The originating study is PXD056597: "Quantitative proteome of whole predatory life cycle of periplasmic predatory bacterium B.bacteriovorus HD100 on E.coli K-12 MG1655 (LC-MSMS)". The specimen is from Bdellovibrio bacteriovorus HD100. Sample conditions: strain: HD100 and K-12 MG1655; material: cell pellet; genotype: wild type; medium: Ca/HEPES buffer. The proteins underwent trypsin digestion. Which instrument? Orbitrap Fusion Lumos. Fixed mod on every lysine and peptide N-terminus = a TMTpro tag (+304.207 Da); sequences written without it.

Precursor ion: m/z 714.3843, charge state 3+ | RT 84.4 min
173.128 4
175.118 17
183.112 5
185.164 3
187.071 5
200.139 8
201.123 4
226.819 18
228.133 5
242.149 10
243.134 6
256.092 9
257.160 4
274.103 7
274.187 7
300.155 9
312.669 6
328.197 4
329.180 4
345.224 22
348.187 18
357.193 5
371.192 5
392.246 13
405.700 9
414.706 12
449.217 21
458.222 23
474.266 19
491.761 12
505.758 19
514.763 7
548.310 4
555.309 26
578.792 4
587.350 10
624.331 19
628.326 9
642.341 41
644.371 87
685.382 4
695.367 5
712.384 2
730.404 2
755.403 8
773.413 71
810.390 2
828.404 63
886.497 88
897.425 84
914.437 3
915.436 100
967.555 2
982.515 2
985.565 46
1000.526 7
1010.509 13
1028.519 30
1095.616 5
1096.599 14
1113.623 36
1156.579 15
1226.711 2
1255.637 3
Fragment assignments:
173.128  SI-CO internal
175.118  y1
183.112  SI-H2O internal
187.071  AD internal
200.139  QV-CO internal
201.123  SI internal
228.133  QV internal
242.149  IQ internal
243.134  LE internal
256.092  SAD-H2O internal
257.160  y2-NH3
274.103  SAD internal
274.187  y2
300.155  LEG internal
328.197  y3-NH3
329.180  SIQ internal
345.224  y3
371.192  GLEA internal
392.246  b1
474.266  y4
548.310  y10-H2O++
555.309  b2
587.350  y5
624.331  b3-H2O
642.341  b3
644.371  y6
695.367  b4-H2O
755.403  y7-H2O
773.413  y7
810.390  b5-H2O
828.404  b5
886.497  y8
897.425  b6-H2O
915.436  b6
967.555  y9-H2O
985.565  y9
1000.526  a7
1010.509  b7-H2O
1028.519  b7
1095.616  y10-H2O
1096.599  y10-NH3
1113.623  y10
1156.579  b8
1226.711  y11
1255.637  b9
Top hit: SYSADSIQVLEGLEAVR
Confidence: 0.99
Mods: only the fixed ones
Molecular formula: C87[13C]7H154N22[15N]2O32
Explained intensity: 84%
Backbone bonds with an ion: 15 of 16
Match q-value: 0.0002
Measured neutral mass: 2140.131 Da